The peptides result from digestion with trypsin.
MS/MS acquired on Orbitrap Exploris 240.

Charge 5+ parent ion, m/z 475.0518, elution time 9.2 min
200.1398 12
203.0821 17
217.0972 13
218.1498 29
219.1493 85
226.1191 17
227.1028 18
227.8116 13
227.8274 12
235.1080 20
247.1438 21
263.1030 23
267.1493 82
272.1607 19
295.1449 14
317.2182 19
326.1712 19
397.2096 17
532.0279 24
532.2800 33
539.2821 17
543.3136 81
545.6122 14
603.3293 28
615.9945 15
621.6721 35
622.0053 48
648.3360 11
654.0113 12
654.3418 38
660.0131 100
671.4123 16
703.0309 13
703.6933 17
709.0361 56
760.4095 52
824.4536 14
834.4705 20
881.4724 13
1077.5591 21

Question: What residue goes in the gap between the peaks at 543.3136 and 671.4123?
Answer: Observed difference: 128.0987. Matching residue: lysine (K). Residue mass: 128.0950.

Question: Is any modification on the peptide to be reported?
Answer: No, none to report.

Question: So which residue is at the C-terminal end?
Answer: The residue is lysine (K).

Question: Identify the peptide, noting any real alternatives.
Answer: VFFDTNKSNIKDQYKPEVAK
Reliability: 0.99

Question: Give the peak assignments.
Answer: {"y_2-H2O": 200.1398, "y_2": 218.1498, "a_2": 219.1493, "internal PE": 227.1028, "internal FD-CO": 235.1080, "b_2": 247.1438, "internal FD": 263.1030, "internal FF-CO": 267.1493, "y_5++": 272.1607, "internal FF": 295.1449, "y_3": 317.2182, "internal PEV": 326.1712, "internal PEVA": 397.2096, "y_9++": 539.2821, "y_5": 543.3136, "y_10++": 603.3293, "y_16+++": 621.6721, "y_16+++ isotope": 622.0053, "y_17+++": 660.0131, "y_6": 671.4123, "y_18+++": 709.0361, "y_13++": 760.4095, "y_14++": 824.4536, "y_7": 834.4705, "y_15++": 881.4724, "y_9": 1077.5591}

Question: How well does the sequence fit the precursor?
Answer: Compared with the calculated m/z (475.0517), the error amounts to +0.3 ppm.

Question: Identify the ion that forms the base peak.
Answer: The ion y_17+++ accounts for m/z 660.0131: the last 17 residues (DTNKSNIKDQYKPEVAK), charge 3+.

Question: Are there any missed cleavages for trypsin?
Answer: 2: after K7 and K11.